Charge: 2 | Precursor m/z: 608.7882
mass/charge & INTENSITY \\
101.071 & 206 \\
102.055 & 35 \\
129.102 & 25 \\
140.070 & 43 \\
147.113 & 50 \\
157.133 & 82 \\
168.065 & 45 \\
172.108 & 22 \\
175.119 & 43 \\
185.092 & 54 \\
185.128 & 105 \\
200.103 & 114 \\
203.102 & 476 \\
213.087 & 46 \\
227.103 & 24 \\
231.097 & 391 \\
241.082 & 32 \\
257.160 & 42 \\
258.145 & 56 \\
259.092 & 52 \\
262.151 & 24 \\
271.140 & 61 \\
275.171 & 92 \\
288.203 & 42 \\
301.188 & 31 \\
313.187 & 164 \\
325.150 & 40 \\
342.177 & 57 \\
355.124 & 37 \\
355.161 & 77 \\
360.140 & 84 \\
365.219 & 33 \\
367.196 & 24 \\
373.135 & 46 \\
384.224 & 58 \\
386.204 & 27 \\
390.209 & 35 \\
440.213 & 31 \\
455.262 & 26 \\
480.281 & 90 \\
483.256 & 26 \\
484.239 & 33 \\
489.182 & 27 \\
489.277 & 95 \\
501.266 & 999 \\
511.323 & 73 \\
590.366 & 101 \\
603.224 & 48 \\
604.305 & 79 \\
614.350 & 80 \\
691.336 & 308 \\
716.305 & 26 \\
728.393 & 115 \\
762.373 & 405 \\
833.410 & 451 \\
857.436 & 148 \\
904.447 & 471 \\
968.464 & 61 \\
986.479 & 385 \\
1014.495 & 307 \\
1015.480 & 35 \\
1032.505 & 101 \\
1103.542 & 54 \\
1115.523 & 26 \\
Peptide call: TEEENIPEQK
Conf.: firm
Formula: C50H81N13O22
Precursor mass error: -0.1 ppm
Intensity explained: 50%
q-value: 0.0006
Neutral mass: 1215.562 Da
Residues the ladder does not order: P7-E8
Labelled peaks: 147.11 is y1, 275.17 is y2, 501.27 is y4, 614.35 is y5, 728.39 is y6, 857.44 is y7, 986.48 is y8, 1115.52 is y9, 231.10 is b2, 360.14 is b3, 489.18 is b4, 603.22 is b5, 716.31 is b6, 129.10 is y1-H2O, 257.16 is y2-H2O, 258.15 is y2-NH3, 386.20 is y3-H2O, 483.26 is y4-H2O, 484.24 is y4-NH3, 968.46 is y8-H2O, 213.09 is b2-H2O, 203.10 is a2, 227.10 is int. PE, 241.08 is int. EE-H2O, 259.09 is int. EE, 355.12 is int. EEN-H2O, 355.16 is int. PEQ, 373.14 is int. EEN, 101.07 is imm. Q, 102.06 is imm. E

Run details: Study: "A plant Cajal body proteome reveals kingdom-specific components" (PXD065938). This one is from Nicotiana benthamiana. Conditions of this sample: material: leaf nuclear fractions and isolated Cajal bodies; extract: fluorescence-activated sorted nuclei and particles, crosslink reversed; method: label-free, Orbitrap Exploris 480, top20 HCD; pooled peak list. Proteins were subjected to digestion with trypsin. Peaks come from MaxQuant's processed lists, in which most multiply charged fragments are given as 1+.